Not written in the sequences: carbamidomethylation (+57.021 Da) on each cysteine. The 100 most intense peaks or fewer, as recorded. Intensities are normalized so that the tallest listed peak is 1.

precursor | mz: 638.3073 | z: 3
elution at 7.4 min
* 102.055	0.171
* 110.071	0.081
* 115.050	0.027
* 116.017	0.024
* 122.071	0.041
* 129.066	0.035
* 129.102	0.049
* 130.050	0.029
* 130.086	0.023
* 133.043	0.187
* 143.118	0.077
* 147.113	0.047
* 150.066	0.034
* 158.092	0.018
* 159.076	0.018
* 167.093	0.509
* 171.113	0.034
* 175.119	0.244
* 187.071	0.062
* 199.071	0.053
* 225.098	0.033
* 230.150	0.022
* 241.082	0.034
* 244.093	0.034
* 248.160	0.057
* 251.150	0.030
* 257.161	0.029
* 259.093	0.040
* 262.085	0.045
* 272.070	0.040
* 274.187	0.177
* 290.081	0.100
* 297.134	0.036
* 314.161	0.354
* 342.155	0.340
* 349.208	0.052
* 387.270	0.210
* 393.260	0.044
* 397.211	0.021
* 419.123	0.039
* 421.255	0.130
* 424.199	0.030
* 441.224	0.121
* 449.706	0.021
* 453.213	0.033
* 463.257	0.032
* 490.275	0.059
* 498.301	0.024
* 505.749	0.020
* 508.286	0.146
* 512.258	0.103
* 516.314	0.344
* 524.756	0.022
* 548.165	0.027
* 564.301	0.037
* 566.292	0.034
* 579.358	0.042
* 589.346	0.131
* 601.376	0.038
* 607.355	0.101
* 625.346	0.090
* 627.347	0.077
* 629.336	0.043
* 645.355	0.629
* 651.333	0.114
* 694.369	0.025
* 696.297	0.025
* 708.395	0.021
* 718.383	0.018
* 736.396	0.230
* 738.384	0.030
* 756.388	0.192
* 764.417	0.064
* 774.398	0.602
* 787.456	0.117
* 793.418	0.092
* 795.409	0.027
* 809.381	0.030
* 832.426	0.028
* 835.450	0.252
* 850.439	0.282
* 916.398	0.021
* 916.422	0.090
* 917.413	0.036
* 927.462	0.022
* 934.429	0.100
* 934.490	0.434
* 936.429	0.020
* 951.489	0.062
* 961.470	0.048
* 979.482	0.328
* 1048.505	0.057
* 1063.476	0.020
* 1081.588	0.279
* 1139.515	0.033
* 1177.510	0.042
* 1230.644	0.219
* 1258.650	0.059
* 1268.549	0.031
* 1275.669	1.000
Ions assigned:
- 175.12: y(1)
- 274.19: y(2)
- 387.27: y(3)
- 516.31: y(4)
- 645.36: y(5)
- 774.40: y(6)
- 934.43: y(7)
- 1063.48: y(8)
- 1177.51: y(10)
- 171.11: b(2)
- 421.26: b(4)
- 508.29: b(5)
- 607.36: b(6)
- 736.40: b(7)
- 793.42: b(8)
- 397.21: b(8)^2
- 850.44: b(9)
- 979.48: b(10)
- 1139.52: b(11)
- 1268.55: b(12)
- 158.09: y(1)-17
- 257.16: y(2)-17
- 498.30: y(4)-18
- 627.35: y(5)-18
- 756.39: y(6)-18
- 916.42: y(7)-18
- 490.28: b(5)-18
- 589.35: b(6)-18
- 718.38: b(7)-18
- 832.43: b(9)-18
- 961.47: b(10)-18
- 143.12: a(2)
- 393.26: a(4)
- 579.36: a(6)
- 951.49: a(10)
- 115.05: int(GG)
- 159.08: int(EG-28)
- 187.07: int(EG)
- 225.10: int(HS)
- 241.08: int(EE-18)
- 244.09: int(EGG)
- 251.15: int(LH)
- 259.09: int(EE)
- 262.09: int(EC-28)
- 272.07: int(EC-18)
- 290.08: int(EC)
- 419.12: int(ECE)
- 548.17: int(ECEE)
- 102.06: imm. E
- 110.07: imm. H
- 133.04: imm. C(cam)
Peptide call: AVLHSVEGGECEEEIVR [99%]
Mods: only the fixed ones
Error: +0.2 ppm
Explained intensity: 52%
Bonds covered: 14 of 16
Order not shown by the fragments: A1-V2, L3-H4

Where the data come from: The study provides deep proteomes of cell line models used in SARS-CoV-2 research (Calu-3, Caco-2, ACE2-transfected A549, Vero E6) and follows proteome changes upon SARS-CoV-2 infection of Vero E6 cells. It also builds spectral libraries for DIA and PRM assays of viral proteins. Sample details: material: cells. The protease here was trypsin. Run on Orbitrap Fusion Lumos.